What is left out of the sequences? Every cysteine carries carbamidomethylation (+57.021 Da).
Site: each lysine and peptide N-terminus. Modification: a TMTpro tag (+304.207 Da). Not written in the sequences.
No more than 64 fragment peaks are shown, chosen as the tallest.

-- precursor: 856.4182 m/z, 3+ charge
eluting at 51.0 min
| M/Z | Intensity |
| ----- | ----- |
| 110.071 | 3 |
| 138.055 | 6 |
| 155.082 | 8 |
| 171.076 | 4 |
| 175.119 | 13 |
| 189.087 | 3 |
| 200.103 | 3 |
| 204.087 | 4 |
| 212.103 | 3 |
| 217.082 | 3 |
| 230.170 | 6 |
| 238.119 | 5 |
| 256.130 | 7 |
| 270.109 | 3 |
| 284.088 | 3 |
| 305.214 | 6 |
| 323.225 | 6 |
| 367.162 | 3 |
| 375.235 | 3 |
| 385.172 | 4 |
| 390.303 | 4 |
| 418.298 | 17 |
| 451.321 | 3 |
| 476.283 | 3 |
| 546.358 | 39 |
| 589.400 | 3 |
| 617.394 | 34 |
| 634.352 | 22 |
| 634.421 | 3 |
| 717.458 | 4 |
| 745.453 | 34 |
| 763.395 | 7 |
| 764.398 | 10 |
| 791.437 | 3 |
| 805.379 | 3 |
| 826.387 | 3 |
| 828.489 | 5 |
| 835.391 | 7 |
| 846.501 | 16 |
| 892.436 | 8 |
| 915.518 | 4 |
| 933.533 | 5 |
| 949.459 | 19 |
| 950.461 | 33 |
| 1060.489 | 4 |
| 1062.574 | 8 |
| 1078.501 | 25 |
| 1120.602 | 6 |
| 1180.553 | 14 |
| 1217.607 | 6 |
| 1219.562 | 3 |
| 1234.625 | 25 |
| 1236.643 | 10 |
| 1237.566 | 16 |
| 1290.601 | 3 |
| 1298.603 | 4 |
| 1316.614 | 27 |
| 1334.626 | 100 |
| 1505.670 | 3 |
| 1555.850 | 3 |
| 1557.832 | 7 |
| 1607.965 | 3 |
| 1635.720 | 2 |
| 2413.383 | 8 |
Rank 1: LQAQTSEGDPGTEGEEGTTTVR - high
Mods: only the fixed ones | Calculated monoisotopic mass: 2566.2319 Da | Species: Rattus norvegicus | Measured neutral mass: 2566.233 Da | Residues whose order the peaks leave open: G8-D9, P10-T12, G17-T18, T20-V21
Peak labels: b2+ 546.358; b3+ 617.394; b4+ 745.453; b9+ 1234.625; y10+ 1078.501; y6+ 634.352; y9+ 949.459; b1+ 418.298; b5+ 846.501; y1+ 175.119; y8+ 892.436; PG internal 155.082; b7+ 1062.574; PGT internal 256.130; y7+ 763.395; tag ion 305.214; b9-NH3+ 1217.607; b5-H2O+ 828.489; b6+ 933.533; PGT-H2O internal 238.119; a4+ 717.458; PGTE internal 385.172; b6-H2O+ 915.518; TS-H2O internal 171.076; a1+ 390.303; y10-H2O+ 1060.489; QA internal 200.103; TS internal 189.087; SE internal 217.082; GDP internal 270.109; y4+ 476.283; y15+ 1505.670; a3+ 589.400; y3+ 375.235

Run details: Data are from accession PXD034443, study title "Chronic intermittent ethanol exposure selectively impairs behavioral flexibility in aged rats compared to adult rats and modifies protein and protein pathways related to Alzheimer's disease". The sample originates from Rattus norvegicus. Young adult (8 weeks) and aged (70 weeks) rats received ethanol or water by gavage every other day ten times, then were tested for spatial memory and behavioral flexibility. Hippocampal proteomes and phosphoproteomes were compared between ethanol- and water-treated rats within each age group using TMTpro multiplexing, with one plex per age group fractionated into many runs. Conditions of this sample: material: hippocampus; time: young adult (8 weeks old at start); tmt mix: ethanol gavage and water gavage rats; fraction: 8. The proteins had been digested by trypsin. The mass spectrometer was Q Exactive HF.